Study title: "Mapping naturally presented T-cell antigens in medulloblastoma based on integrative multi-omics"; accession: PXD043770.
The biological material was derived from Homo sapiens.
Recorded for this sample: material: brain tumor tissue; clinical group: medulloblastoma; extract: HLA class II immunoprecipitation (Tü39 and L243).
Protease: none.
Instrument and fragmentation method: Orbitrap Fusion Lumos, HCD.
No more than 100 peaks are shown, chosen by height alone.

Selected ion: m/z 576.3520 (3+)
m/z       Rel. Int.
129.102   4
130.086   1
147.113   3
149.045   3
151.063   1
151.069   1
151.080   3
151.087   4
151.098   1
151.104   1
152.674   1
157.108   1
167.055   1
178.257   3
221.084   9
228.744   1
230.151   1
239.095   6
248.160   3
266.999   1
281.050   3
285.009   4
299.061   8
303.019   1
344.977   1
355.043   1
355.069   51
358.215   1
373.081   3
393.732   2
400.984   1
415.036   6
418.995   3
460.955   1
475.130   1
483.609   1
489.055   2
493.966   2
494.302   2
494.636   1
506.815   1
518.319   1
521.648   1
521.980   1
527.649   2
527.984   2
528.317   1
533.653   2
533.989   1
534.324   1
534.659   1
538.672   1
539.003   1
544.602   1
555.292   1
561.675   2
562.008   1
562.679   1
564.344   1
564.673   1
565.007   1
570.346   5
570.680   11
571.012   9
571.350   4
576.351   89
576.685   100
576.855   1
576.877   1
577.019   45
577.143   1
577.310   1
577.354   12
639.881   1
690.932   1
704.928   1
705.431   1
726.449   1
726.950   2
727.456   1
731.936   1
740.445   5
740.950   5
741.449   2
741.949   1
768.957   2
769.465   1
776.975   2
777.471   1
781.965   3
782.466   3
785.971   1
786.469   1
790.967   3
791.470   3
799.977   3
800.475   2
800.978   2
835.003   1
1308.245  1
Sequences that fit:
1. RKSTGGKAPRKQLATK (confidence 90%)
Mods: none; Elemental formula: C73H135N27O21; Mass error: +0.9 ppm; Matched intensity: 66%; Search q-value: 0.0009
Fragment ions:
* 129.102 = y1-H2O
* 130.086 = y1-NH3
* 147.113 = y1
* 151.098 = y3-H2O(2+)
* 230.151 = y2-H2O
* 248.160 = y2
* 358.215 = b7(2+)
* 393.732 = b8(2+)
* 506.815 = y9(2+)
* 570.346 = p-H2O(3+)
* 570.680 = p-NH3(3+)
* 571.012 = p-NH3(3+) iso1
* 571.350 = p-NH3(3+) iso2
* 576.351 = p(3+)
* 576.685 = p(3+) iso1
* 577.019 = p(3+) iso2
* 577.354 = p(3+) iso3
* 704.928 = b13(2+)
* 705.431 = b13(2+) iso1
* 731.936 = b14-NH3(2+)
* 740.445 = b14(2+)
* 740.950 = b14(2+) iso1
* 741.449 = b14(2+) iso2
* 741.949 = b14(2+) iso3
* 781.965 = b15-H2O(2+)
* 782.466 = b15-H2O(2+) iso1
* 785.971 = y15(2+)
* 786.469 = y15(2+) iso1
* 790.967 = b15(2+)
* 791.470 = b15(2+) iso1